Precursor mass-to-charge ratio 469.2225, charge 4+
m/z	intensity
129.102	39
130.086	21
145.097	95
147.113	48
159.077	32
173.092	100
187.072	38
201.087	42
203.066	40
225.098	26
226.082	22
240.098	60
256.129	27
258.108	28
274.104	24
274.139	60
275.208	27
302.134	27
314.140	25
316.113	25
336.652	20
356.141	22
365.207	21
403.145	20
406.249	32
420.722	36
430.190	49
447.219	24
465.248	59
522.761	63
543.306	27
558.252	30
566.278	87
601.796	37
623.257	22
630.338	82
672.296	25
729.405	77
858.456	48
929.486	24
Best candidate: TAEQQNASDAEVSHMKK, confident, 99%
Mods: none | Formula: C75H124N24O30S | Monoisotopic mass: 1872.8636 Da | Precursor error: -1.4 ppm | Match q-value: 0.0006
Peak annotations:
y1-H2O: 129.102
y1-NH3: 130.086
a2: 145.097
y1: 147.113
int AS: 159.077
b2: 173.092
int DA: 187.072
int AE: 201.087
int SD: 203.066
int SH: 225.098
int EQ-H2O: 240.098
int EQ: 258.108
int ASD: 274.104
a3: 274.139
y2: 275.208
b3: 302.134
int DAE: 316.113
int SHM: 356.141
y6++: 365.207
int SDAE: 403.145
y3: 406.249
y7-H2O++: 420.722
b4: 430.190
y8++: 465.248
y9++: 522.761
y4: 543.306
b5: 558.252
y10++: 566.278
y11++: 601.796
y5: 630.338
b6: 672.296
y6: 729.405
y7: 858.456
y8: 929.486

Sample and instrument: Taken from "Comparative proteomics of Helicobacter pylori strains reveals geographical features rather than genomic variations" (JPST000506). Sample details: organism: Helicobacter pylori. enzyme=trypsin.